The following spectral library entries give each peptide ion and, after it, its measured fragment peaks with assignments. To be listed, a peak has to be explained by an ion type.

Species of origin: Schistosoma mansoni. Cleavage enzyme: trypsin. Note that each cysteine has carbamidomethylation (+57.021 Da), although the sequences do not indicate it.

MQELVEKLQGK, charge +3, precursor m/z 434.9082
101.071 [0.24] [imm. Q]
102.055 [0.17] [imm. E]
104.053 [1.00] [imm. M]
129.102 [0.59] [y1-18]
130.086 [0.17] [y1-17]
147.113 [0.19] [y1]
204.134 [0.25] [y2]
243.080 [0.09] [b2-17]
260.106 [0.10] [b2]
315.166 [0.12] [y3-17]
332.193 [0.11] [y3]
445.277 [0.31] [y4]
573.372 [0.26] [y5]
684.404 [0.11] [y6-18]
702.416 [0.55] [y6]
801.483 [0.42] [y7]
914.568 [0.16] [y8]
1153.660 [0.16] [y10-18]
Match probability: 0.99

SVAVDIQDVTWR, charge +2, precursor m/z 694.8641
101.071 [0.08] [imm. Q]
143.118 [0.19] [int. VA-28]
159.113 [0.47] [a2]
171.113 [0.09] [int. VA]
175.119 [0.24] [y1]
187.108 [0.51] [b2]
201.124 [0.07] [int. VT]
215.103 [0.11] [int. VD]
229.119 [0.04] [int. DI]
240.134 [0.03] [b3-18]
258.146 [0.27] [b3]
286.140 [0.13] [int. AVD]
462.248 [0.14] [y3]
561.315 [0.15] [y4]
676.343 [0.19] [y5]
787.379 [0.04] [y6-17]
804.400 [0.40] [y6]
917.485 [0.38] [y7]
1032.513 [1.00] [y8]
1131.576 [0.23] [y9]
1202.618 [0.31] [y10]
Match probability: 0.99